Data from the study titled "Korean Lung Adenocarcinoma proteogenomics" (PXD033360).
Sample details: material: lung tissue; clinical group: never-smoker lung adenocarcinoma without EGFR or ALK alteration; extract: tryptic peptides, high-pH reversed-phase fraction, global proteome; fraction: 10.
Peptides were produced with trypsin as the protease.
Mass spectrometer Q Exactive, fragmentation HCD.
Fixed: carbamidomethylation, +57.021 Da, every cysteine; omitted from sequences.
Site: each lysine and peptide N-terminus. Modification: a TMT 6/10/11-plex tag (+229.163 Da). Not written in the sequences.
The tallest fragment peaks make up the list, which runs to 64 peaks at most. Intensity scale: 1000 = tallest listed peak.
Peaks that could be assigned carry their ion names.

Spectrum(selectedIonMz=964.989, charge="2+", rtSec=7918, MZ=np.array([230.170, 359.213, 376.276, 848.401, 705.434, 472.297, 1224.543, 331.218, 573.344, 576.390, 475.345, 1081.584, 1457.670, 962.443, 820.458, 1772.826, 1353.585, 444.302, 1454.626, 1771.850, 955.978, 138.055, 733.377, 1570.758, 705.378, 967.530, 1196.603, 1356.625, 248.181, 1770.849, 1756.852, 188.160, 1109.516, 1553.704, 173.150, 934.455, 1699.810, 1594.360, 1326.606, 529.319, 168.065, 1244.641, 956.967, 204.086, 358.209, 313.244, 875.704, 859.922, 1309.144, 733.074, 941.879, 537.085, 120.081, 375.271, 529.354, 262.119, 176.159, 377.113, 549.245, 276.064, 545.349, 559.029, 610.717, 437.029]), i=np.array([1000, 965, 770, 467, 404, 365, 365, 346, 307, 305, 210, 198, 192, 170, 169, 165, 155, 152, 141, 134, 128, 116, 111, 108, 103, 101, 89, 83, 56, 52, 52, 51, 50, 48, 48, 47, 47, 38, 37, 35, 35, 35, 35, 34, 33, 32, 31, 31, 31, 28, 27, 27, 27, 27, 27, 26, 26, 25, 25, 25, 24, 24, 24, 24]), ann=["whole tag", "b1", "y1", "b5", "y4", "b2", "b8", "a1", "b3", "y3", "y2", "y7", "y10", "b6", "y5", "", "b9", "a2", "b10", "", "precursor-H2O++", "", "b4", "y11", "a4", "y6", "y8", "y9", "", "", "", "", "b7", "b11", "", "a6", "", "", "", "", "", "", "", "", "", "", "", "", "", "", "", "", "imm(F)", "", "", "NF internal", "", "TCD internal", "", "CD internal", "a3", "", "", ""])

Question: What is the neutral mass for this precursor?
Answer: 1927.963 Da, obtained as 2 × (m/z − 1.00728).

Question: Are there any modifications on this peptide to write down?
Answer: No, none.

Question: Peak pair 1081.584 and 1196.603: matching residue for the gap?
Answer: The residue mass of aspartate (D) is 115.027, which matches the gap of 115.019.

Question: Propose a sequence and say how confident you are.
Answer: EITCDNFDETVK
Confidence in the match: high, 99%

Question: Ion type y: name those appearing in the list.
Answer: y1, y2, y3, y4, y5, y6, y7, y8, y9, y10 and y11.

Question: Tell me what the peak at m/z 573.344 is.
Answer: The ion b3 gives the peak at m/z 573.344; it corresponds to the first 3 residues (EIT), charge 1+.